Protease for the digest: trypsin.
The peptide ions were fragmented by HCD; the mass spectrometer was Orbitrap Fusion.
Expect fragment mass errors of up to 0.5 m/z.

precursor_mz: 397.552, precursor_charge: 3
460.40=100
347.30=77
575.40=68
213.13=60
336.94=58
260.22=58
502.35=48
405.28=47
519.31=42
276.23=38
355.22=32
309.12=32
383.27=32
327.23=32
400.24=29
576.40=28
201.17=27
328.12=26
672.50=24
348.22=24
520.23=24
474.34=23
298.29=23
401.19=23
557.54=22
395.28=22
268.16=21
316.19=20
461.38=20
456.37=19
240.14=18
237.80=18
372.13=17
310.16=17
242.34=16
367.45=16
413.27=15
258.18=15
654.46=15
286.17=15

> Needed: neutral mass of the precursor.
The calculation (m/z − 1.00728) × 3 returns 1189.634 Da.

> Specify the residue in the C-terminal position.
It is lysine (K).

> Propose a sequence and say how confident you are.
* FKENPDLSLK | 0.99

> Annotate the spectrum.
258.18 (b2-H2O); 260.22 (y2); 276.23 (b2); 309.12 (b5++); 336.94 (y6++); 347.30 (y3); 405.28 (b3); 460.40 (y4); 461.38 (y4 M+1); 519.31 (b4); 575.40 (y5); 576.40 (y5 M+1); 654.46 (y6-H2O); 672.50 (y6)